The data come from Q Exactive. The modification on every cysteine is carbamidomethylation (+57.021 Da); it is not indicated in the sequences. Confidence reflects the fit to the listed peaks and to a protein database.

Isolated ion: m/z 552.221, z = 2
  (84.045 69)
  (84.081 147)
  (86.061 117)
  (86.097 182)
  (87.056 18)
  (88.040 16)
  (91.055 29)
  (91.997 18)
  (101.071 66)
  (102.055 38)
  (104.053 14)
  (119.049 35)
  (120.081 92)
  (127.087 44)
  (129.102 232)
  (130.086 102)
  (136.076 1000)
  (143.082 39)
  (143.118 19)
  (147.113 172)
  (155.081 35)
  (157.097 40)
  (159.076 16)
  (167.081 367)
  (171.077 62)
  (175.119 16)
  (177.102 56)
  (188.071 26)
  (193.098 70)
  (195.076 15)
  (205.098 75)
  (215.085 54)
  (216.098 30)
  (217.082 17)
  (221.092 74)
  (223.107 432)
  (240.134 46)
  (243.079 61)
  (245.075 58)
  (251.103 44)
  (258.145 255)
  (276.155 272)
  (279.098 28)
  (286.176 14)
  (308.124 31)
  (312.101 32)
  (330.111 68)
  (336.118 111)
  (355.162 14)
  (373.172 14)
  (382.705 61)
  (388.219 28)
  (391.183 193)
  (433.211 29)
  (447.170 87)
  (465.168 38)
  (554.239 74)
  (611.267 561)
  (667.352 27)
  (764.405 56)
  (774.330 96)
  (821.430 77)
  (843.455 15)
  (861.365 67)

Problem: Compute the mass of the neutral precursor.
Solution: 1102.427 Da, from (m/z − 1.00728) × 2.

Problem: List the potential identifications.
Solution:
1. [Gln->pyro-Glu]-QMSYGYDEK (prob. 99%)

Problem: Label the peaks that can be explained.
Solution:
136.08 immonium Y
611.27 y5
223.11 internal SY-CO
276.16 y2
258.15 y2-H2O
129.10 y1-H2O
391.18 y3
147.11 y1
84.08 immonium K-NH3
336.12 internal GYD
130.09 y1-NH3
774.33 y6
554.24 y4
221.09 internal YG
193.10 internal YG-CO
84.05 a1
330.11 b3
861.37 y7
101.07 immonium Q
243.08 b2
245.08 internal DE
215.09 a2
251.10 internal SY
102.06 immonium E
465.17 internal GYDE
312.10 b3-H2O
308.12 internal SYG
279.10 internal YD
217.08 internal DE-CO
88.04 immonium D
373.17 y3-H2O
104.05 immonium M

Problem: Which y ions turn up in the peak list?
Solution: y1, y2, y3, y4, y5, y6 and y7.

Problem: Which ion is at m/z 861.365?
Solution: The peak at m/z 861.365 comes from y7, that is, the last 7 residues (SYGYDEK), charge 1+.

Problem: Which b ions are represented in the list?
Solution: b2 and b3.

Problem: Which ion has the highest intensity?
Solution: The ion at m/z 136.076 is immonium Y, corresponding to the immonium ion of tyrosine.